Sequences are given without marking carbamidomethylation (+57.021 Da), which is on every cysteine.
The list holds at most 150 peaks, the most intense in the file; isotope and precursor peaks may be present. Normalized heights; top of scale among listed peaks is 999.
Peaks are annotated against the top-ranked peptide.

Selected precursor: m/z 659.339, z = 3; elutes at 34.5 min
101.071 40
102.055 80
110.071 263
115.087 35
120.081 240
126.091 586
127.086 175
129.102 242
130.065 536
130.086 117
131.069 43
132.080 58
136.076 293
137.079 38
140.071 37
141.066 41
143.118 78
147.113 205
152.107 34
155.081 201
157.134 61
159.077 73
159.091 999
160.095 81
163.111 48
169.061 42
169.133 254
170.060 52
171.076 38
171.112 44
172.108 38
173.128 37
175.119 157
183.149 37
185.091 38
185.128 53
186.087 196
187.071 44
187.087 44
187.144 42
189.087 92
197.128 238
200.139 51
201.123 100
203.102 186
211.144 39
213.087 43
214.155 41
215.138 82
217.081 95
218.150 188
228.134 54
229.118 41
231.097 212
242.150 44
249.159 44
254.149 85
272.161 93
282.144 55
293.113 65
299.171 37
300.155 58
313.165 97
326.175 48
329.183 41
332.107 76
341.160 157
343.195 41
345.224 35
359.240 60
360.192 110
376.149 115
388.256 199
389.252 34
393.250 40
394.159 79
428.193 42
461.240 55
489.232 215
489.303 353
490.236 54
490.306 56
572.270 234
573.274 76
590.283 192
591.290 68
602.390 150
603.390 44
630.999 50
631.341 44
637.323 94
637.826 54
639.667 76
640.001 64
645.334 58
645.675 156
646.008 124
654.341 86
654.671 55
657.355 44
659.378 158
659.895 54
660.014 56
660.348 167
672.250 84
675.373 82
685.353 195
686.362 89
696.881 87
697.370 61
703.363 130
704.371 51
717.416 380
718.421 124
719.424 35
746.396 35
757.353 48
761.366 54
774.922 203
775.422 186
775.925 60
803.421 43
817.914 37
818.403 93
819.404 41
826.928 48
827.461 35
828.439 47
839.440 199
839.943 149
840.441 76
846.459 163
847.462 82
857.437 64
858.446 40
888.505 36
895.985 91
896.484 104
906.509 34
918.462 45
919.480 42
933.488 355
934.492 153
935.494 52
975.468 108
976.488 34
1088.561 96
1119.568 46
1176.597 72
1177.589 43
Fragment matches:
147.113,y_1
218.150,y_2
388.256,y_3
489.303,y_4
602.390,y_5
717.416,y_6
846.459,y_7
933.488,y_8
1119.568,y_9
1176.597,y_10
637.323,y_11++
197.128,b_2
360.192,b_3
489.232,b_4
590.283,b_5
703.363,b_6
857.437,b_8
129.102,y_1-H2O
130.086,y_1-NH3
200.139,y_2-H2O
201.123,y_2-NH3
828.439,y_7-H2O
572.270,b_5-H2O
685.353,b_6-H2O
839.440,b_8-H2O
169.133,a_2
461.240,a_4
675.373,a_6
127.086,internal PG-CO
155.081,internal PG
183.149,internal LP-CO
187.144,internal TL-CO
189.087,internal SE-CO
203.102,internal ET-CO
211.144,internal LP
213.087,internal ET-H2O
214.155,internal K(+42.01)A-CO
215.138,internal TL
217.081,internal SE
229.118,internal DI
231.097,internal ET
242.150,internal K(+42.01)A
254.149,internal TK(+42.01)-H2O
272.161,internal TK(+42.01)
293.113,internal YE
332.107,internal SED
341.160,internal PGW
343.195,internal TK(+42.01)A
376.149,internal YET-H2O
394.159,internal YET
428.193,internal PGWS
102.055,immonium E
126.091,immonium K(ac)-NH3
136.076,immonium Y
143.118,immonium K(ac)
159.091,immonium W
137.079,immonium Y 13C
160.095,immonium W 13C
490.236,b_4 13C
490.306,y_4 13C
573.274,b_5-H2O 13C
591.290,b_5 13C
603.390,y_5 13C
637.826,y_11++ 13C
686.362,b_6-H2O 13C
704.371,b_6 13C
718.421,y_6 13C
719.424,y_6 13C2
840.441,b_8-H2O 13C
847.462,y_7 13C
858.446,b_8 13C
934.492,y_8 13C
935.494,y_8 13C2
Proposed sequence: PVYETLPGWSEDITK(+42.01)AK
Posterior probability: 99%
Mods: acetylation on K15
Formula: C91H138N20O29
Calculated monoisotopic mass: 1974.9939 Da
Backbone bonds with an ion: 15 of 16
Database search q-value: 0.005
Protein's organism: Streptomyces coelicolor

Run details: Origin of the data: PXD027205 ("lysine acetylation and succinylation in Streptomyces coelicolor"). Source species: Streptomyces coelicolor. Conditions of this sample: strain: M145; material: mycelium cells; medium: TSB with 50 mM glucose; time: log phase, 2 days. The protease used was trypsin. Peptides were fragmented with HCD and the spectra were recorded on Q Exactive HF-X.